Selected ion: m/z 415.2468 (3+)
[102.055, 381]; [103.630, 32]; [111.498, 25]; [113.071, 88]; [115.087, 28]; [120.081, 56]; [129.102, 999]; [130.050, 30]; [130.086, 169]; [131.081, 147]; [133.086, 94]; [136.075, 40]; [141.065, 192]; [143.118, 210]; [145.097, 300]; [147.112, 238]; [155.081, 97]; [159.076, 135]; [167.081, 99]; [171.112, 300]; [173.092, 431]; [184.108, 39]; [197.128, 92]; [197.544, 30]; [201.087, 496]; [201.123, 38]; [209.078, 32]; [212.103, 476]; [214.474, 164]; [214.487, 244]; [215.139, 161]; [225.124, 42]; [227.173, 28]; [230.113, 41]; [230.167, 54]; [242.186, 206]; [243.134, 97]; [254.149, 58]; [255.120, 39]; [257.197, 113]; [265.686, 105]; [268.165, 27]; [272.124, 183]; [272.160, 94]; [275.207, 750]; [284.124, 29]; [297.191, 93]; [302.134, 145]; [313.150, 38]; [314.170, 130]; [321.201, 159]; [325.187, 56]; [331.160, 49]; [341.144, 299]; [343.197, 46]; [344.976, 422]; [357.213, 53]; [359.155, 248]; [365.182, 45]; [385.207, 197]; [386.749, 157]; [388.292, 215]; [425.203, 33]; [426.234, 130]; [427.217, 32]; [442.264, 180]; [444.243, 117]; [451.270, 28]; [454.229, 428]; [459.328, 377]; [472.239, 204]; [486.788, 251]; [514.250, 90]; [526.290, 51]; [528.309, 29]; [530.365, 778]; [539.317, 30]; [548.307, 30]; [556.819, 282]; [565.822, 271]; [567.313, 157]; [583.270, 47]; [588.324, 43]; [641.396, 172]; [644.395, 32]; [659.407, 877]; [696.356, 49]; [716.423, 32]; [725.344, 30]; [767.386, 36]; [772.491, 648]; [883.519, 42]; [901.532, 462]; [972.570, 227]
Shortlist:
- LGTAEIEAAIKK | 0.99
Modifications: none | Monoisotopic mass: 1242.7184 Da | Backbone bonds with an ion: 11 of 11 | Order not shown by the fragments: none
Identified fragments:
imm. E: 102.055
y1-H2O: 129.102
y1-NH3: 130.086
internal GT-CO: 131.081
internal GT-H2O: 141.065
a2: 143.118
internal TA-CO: 145.097
y1: 147.112
internal TA-H2O: 155.081
internal GT: 159.076
b2: 171.112
internal TA: 173.092
internal AE: 201.087
internal GTA-H2O: 212.103
internal EI-CO: 215.139
internal EI-H2O: 225.124
internal GTA: 230.113
y4++: 230.167
internal IK: 242.186
internal EI: 243.134
b3-H2O: 254.149
y2-H2O: 257.197
y5++: 265.686
internal EAA: 272.124
b3: 272.160
y2: 275.207
internal TAE-H2O: 284.124
internal TAE: 302.134
internal AEI: 314.170
y6-H2O++: 321.201
b4-H2O: 325.187
b4: 343.197
internal GTAE: 359.155
internal IEAA: 385.207
y7++: 386.749
y3: 388.292
y8-H2O++: 442.264
a5: 444.243
y8++: 451.270
b5-H2O: 454.229
y4: 459.328
b5: 472.239
y9++: 486.788
y10-H2O++: 528.309
y5: 530.365
y11-H2O++: 556.819
y11++: 565.822
b6-H2O: 567.313
y6-H2O: 641.396
y6: 659.407
b7-H2O: 696.356
b8-H2O: 767.386
y7: 772.491
y8-H2O: 883.519
y8: 901.532
y9: 972.570

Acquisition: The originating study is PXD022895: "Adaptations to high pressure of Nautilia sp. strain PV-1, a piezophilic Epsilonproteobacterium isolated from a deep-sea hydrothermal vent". The sample was obtained from Nautilia sp. PV-1. Sample details: strain: PV-1; material: cells; genome: NZ_CP026530. The protease used was trypsin. The mass spectrometer was Q Exactive HF.